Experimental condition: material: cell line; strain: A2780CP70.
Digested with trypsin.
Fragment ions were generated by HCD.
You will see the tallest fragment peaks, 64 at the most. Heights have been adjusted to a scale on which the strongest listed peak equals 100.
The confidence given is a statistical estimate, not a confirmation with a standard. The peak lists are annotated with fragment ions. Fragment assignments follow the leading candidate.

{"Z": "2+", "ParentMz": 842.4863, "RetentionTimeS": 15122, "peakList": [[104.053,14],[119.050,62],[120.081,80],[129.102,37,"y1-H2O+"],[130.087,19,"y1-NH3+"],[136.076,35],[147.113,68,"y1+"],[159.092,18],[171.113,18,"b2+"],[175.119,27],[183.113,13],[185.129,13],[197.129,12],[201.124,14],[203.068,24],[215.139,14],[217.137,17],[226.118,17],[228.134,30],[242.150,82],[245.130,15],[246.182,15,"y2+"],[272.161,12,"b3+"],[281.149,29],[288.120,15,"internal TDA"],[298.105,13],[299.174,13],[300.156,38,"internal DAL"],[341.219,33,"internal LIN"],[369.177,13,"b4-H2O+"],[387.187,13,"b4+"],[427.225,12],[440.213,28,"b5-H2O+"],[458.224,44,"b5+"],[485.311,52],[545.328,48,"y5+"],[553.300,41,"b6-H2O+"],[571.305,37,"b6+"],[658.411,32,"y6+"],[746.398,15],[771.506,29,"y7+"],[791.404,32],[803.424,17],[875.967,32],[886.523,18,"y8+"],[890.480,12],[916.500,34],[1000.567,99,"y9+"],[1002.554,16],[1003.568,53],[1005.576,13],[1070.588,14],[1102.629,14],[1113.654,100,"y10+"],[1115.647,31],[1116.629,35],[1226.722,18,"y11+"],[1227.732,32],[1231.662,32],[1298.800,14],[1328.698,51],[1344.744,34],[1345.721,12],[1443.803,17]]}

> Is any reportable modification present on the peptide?
The answer is no.

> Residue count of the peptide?
Residue count: 16.

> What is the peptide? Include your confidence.
LGTDALINDILGELVK
Probability: 90%
Other contenders: none in contention

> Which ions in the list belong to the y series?
y1, y2, y5, y6, y7, y8, y9, y10 and y11.

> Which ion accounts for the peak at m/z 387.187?
Ion b4+ is the peak at m/z 387.187: the first 4 residues (LGTD), charge 1+.

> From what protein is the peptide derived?
Probable ribonuclease ZC3H12C (ZC3H12C, Q9C0D7), residues 186 to 201.

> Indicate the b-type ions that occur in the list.
b2, b3, b4, b5 and b6.